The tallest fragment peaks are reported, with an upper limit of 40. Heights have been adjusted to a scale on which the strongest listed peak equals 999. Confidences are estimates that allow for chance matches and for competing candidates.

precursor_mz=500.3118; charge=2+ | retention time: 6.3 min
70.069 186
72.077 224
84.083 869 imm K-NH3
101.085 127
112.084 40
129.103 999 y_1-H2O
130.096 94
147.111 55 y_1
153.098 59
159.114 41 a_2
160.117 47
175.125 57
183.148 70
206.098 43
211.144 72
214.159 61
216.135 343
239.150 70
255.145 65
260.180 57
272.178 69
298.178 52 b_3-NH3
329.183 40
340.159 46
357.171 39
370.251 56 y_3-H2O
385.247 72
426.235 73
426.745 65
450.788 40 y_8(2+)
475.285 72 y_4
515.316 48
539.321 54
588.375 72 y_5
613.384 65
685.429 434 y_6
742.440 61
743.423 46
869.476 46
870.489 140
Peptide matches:
1. VSKPLSQLK, probability 90%
Mods: none
Molecular formula: C45H82N12O13
Calculated mass: 998.6124 Da
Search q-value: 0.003
Source protein: RNA-binding protein 25 (LOC100577453, A0A7M7MKU6)
Taxon: Apis mellifera
Precursor neutral mass: 998.609 Da
Stretches of unproven order: S2-K3, S6-L8

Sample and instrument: The sample was prepared from Apis mellifera. The sample: material: sperm; time: adult male, 2-3 weeks after emergence; method: MudPIT, strong cation exchange then C18, Agilent QTOF. The digesting enzyme was trypsin.